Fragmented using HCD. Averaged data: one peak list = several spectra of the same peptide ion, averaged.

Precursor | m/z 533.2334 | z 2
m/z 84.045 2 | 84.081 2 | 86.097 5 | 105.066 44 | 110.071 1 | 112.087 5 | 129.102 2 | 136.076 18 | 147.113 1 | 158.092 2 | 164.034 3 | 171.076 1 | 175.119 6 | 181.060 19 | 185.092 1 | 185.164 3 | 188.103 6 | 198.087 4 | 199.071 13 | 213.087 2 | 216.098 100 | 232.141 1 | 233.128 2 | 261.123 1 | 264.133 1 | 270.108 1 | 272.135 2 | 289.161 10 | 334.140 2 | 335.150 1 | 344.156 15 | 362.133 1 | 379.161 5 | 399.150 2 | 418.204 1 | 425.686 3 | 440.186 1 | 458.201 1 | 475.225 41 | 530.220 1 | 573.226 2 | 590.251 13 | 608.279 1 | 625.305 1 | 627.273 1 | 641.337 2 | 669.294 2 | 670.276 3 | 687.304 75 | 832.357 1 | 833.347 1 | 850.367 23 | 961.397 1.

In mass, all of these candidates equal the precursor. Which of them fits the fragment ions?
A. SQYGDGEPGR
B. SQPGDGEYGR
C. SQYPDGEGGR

Candidate C: SQYPDGEGGR.

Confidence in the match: almost certain
Identified fragments:
175.119 y1
232.141 y2
289.161 y3
418.204 y4
475.225 y5
590.251 y6
687.304 y7
344.156 y7^2
850.367 y8
425.686 y8^2
216.098 b2
379.161 b3
158.092 y1-NH3
272.135 y3-NH3
669.294 y7-H2O
670.276 y7-NH3
335.150 y7-H2O^2
832.357 y8-H2O
833.347 y8-NH3
961.397 y9-NH3
198.087 b2-H2O
199.071 b2-NH3
362.133 b3-NH3
458.201 b4-H2O
573.226 b5-H2O
188.103 a2
185.092 internal PD-CO
213.087 internal PD
233.128 internal YP-CO
261.123 internal YP
270.108 internal PDG
399.150 internal PDGE
84.045 Imm-E-H2O
112.087 Imm-R-NH3
136.076 Imm-Y